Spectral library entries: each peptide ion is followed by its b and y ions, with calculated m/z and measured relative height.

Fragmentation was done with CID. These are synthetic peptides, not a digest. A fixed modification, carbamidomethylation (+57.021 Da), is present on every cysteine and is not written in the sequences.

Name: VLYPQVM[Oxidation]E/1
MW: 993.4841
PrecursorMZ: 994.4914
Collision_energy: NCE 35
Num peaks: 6
394.164 60 y_3
601.334 40 b_5
619.276 999 y_5
700.403 170 b_6
782.339 280 y_6
847.438 100 b_7

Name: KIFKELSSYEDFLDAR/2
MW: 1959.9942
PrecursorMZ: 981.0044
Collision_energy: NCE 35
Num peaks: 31
361.183 44 y_3
474.267 44 y_4
517.350 33 b_4
558.254 22 y_9^2
613.327 44 b_10^2
621.336 344 y_5
646.392 22 b_5
658.312 22 y_11^2
670.840 22 b_11^2
736.362 189 y_6
744.374 22 b_12^2
759.476 22 b_6
786.881 222 y_13^2
800.917 67 b_13^2
846.508 355 b_7
858.430 144 b_14^2
860.415 289 y_14^2
865.405 311 y_7
893.949 33 b_15^2
916.957 189 y_15^2
933.540 67 b_8
1028.468 344 y_8
1096.604 22 b_9
1115.500 533 y_9
1202.532 999 y_10
1315.616 677 y_11
1340.673 22 b_11
1444.659 488 y_12
1572.754 55 y_13
1719.822 22 y_14
1786.890 44 b_15

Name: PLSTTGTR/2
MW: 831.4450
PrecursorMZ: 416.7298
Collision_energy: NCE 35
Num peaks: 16
175.119 330 y_1
211.144 220 b_2
268.145 20 y_5^2
276.167 40 y_2
298.176 80 b_3
311.661 20 y_6^2
333.188 80 y_3
368.203 30 y_7^2
399.224 649 b_4
434.236 50 y_4
500.271 50 b_5
535.283 110 y_5
557.293 30 b_6
622.315 999 y_6
658.341 30 b_7
735.400 130 y_7

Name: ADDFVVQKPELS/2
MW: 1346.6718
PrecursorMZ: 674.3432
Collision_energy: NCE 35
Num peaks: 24
219.134 40 y_2
302.098 80 b_3
400.729 30 y_7^2
445.229 310 y_4
449.167 130 b_4
450.263 60 y_8^2
452.232 20 b_8^2
500.759 50 b_9^2
523.798 40 y_9^2
548.235 749 b_5
565.280 210 b_10^2
573.324 749 y_5
581.311 70 y_10^2
621.822 619 b_11^2
638.825 60 y_11^2
647.304 579 b_6
701.383 529 y_6
775.362 529 b_7
800.451 999 y_7
899.520 440 y_8
903.457 260 b_8
1046.588 50 y_9
1129.552 170 b_10
1242.636 10 b_11

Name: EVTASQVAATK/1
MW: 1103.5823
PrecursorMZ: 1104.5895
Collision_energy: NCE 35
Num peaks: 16
319.198 82 y_3
330.166 33 b_3
390.235 606 y_4
401.203 98 b_4
488.235 98 b_5
489.303 770 y_5
616.294 410 b_6
617.362 393 y_6
704.394 802 y_7
715.362 655 b_7
775.431 540 y_8
786.399 704 b_8
857.436 737 b_9
876.479 999 y_9
958.484 491 b_10
975.547 311 y_10

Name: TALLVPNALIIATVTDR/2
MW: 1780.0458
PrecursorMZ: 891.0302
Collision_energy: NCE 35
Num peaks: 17
286.176 20 b_3
399.260 60 b_4
498.329 170 b_5
591.310 40 y_5
642.370 40 y_12^2
662.347 50 y_6
691.904 30 y_13^2
775.431 50 y_7
780.461 10 b_8
804.988 30 y_15^2
1001.599 30 y_9
1006.630 30 b_10
1119.714 30 b_11
1190.751 20 b_12
1283.732 999 y_12
1382.800 90 y_13
1495.884 20 y_14

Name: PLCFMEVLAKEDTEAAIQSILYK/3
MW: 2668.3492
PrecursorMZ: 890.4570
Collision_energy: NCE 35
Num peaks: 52
310.176 80 y_2
371.175 90 b_3
423.260 110 y_3
432.763 30 y_7^2
468.282 30 y_8^2
518.243 60 b_4
536.344 110 y_4
568.322 20 y_10^2
595.309 20 b_10^2
623.376 270 y_5
649.284 70 b_5
659.830 60 b_11^2
676.359 20 y_12^2
717.344 220 b_12^2
740.880 20 y_13^2
751.435 440 y_6
767.868 70 b_13^2
778.326 150 b_6
804.928 180 y_14^2
832.389 170 b_14^2
840.446 260 y_15^2
864.519 480 y_7
867.907 200 b_15^2
877.395 210 b_7
903.426 260 b_16^2
935.556 440 y_8
946.522 180 y_17^2
959.968 290 b_17^2
990.479 250 b_8
1006.593 360 y_9
1011.044 220 y_18^2
1023.997 120 b_18^2
1061.516 310 b_9
1067.513 180 b_19^2
1076.564 190 y_19^2
1124.055 80 b_20^2
1135.636 150 y_10
1150.098 420 y_20^2
1180.597 210 b_21^2
1189.611 60 b_10
1230.114 999 y_21^2
1236.683 130 y_11
1262.129 150 b_22^2
1286.656 130 y_22^2
1318.653 30 b_11
1351.710 80 y_12
1433.680 50 b_12
1480.753 90 y_13
1534.728 30 b_13
1663.771 20 b_14
1805.845 20 b_16
1918.929 20 b_17

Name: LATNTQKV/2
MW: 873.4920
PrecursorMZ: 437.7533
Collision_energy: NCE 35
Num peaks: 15
185.128 360 b_2
246.181 110 y_2
286.176 70 b_3
345.693 120 y_6^2
374.240 50 y_3
379.214 210 b_7^2
381.211 30 y_7^2
400.219 60 b_4
475.287 80 y_4
501.267 30 b_5
589.330 120 y_5
629.325 130 b_6
690.378 999 y_6
757.420 150 b_7
761.415 130 y_7

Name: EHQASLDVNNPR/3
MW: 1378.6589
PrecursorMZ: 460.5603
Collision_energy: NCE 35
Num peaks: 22
233.606 10 b_4^2
250.632 70 y_4^2
267.109 10 b_2
272.172 250 y_2
277.122 20 b_5^2
300.167 220 y_5^2
333.664 120 b_6^2
357.680 180 y_6^2
386.215 290 y_3
391.177 310 b_7^2
414.222 70 y_7^2
440.712 619 b_8^2
466.204 20 b_4
497.733 140 b_9^2
500.258 999 y_4
553.237 70 b_5
554.755 160 b_10^2
599.326 200 y_5
666.321 130 b_6
714.353 210 y_6
781.348 220 b_7
880.416 30 b_8

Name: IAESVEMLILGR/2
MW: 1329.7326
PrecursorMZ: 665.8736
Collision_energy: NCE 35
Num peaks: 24
232.140 400 y_2
314.171 90 b_3
345.224 609 y_3
401.203 60 b_4
416.241 20 y_7^2
458.309 819 y_4
465.776 20 y_8^2
500.271 280 b_5
509.292 50 y_9^2
571.393 290 y_5
573.813 170 y_10^2
609.332 230 y_11^2
629.314 250 b_6
702.433 330 y_6
760.355 190 b_7
831.476 999 y_7
873.439 450 b_8
930.544 180 y_8
986.523 490 b_9
1017.576 210 y_9
1099.607 579 b_10
1146.619 220 y_10
1156.628 110 b_11
1217.656 50 y_11

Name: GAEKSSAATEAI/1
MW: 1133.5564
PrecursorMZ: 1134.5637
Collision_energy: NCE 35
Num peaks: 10
473.235 40 b_5
560.267 50 b_6
631.305 140 b_7
702.342 230 b_8
749.368 30 y_8
803.389 260 b_9
877.463 110 y_9
932.432 849 b_10
1003.469 999 b_11
1006.505 30 y_10

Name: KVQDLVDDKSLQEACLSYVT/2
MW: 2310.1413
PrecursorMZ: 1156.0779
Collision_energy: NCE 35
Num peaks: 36
356.229 10 b_3
382.197 30 y_3
471.256 50 b_4
584.340 30 b_5
683.409 90 b_6
742.344 10 y_6
749.891 10 b_13^2
785.410 20 b_14^2
798.436 160 b_7
813.381 20 y_7
865.425 20 b_15^2
913.463 170 b_8
920.953 20 y_16^2
921.967 130 b_16^2
942.424 20 y_8
965.483 120 b_17^2
978.467 20 y_17^2
1041.557 90 b_9
1042.496 60 y_18^2
1047.015 230 b_18^2
1070.482 40 y_9
1092.031 50 y_19^2
1096.549 999 b_19^2
1128.589 60 b_10
1241.674 80 b_11
1270.598 10 y_11
1369.732 90 b_12
1398.693 80 y_12
1498.775 90 b_13
1513.720 120 y_13
1569.812 90 b_14
1628.747 40 y_14
1727.816 20 y_15
1729.843 30 b_15
1840.900 70 y_16
1842.927 20 b_16

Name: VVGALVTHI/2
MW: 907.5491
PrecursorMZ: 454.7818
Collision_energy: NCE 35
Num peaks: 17
199.144 280 b_2
256.166 40 b_3
269.161 30 y_2
327.203 90 b_4
355.713 10 y_7^2
370.208 90 y_3
389.235 190 b_8^2
405.248 40 y_8^2
440.287 160 b_5
469.277 180 y_4
539.355 60 b_6
582.361 180 y_5
640.403 20 b_7
653.398 30 y_6
710.420 999 y_7
777.462 70 b_8
809.488 20 y_8

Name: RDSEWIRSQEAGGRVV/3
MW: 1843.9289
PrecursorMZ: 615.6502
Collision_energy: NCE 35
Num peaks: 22
272.135 118 b_2
359.167 29 b_3
430.277 29 y_4
472.241 264 b_7^2
487.299 176 y_5
488.210 352 b_4
515.757 29 b_8^2
529.789 88 y_10^2
558.336 500 y_6
579.786 88 b_9^2
586.331 88 y_11^2
644.307 294 b_10^2
674.289 264 b_5
679.826 911 b_11^2
687.378 206 y_7
708.337 118 b_12^2
736.847 147 b_13^2
743.892 59 y_13^2
787.373 999 b_6
815.437 147 y_8
844.921 382 y_15^2
902.469 264 y_9